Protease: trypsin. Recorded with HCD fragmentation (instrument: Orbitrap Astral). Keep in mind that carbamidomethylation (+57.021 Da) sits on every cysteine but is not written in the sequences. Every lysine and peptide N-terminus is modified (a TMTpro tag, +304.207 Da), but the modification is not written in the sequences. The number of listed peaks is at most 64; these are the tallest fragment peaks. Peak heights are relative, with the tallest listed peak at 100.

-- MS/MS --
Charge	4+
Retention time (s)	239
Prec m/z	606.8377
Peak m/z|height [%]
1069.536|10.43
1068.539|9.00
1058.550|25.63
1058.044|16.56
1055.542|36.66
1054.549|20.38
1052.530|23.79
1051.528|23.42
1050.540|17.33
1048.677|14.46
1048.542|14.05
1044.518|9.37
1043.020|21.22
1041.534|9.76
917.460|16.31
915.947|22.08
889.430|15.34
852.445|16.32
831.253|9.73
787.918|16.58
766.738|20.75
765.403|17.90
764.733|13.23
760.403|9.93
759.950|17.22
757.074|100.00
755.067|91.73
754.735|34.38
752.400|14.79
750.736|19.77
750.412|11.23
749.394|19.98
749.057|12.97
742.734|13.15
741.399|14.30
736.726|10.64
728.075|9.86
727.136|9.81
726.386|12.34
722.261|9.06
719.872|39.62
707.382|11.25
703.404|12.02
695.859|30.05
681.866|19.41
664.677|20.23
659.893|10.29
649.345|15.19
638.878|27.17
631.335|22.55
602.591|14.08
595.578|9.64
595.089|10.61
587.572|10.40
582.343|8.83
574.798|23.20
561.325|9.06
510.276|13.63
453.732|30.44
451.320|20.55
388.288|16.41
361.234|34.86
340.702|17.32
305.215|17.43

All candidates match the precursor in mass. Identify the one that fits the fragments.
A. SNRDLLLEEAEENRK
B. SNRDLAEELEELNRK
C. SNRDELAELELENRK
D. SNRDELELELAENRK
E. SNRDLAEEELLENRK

Chosen: D (SNRDELELELAENRK). Count the b and y ions that match: 4 for A, 3 for B, 8 for C, 14 for D and 4 for E.

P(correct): 0.99
Labelled peaks: 305.215: intact tag | 361.234: y3++ | 451.320: y1 | 453.732: b5++ | 510.276: b6++ | 574.798: b7++ | 582.343: y7++ | 602.591: parent-NH3++++ | 631.335: b8++ | 638.878: y8++ | 695.859: b9++ | 703.404: y9++ | 752.400: b10++ | 759.950: y10++ | 760.403: b4-NH3 | 787.918: b11++ | 852.445: b12++ | 889.430: b5-NH3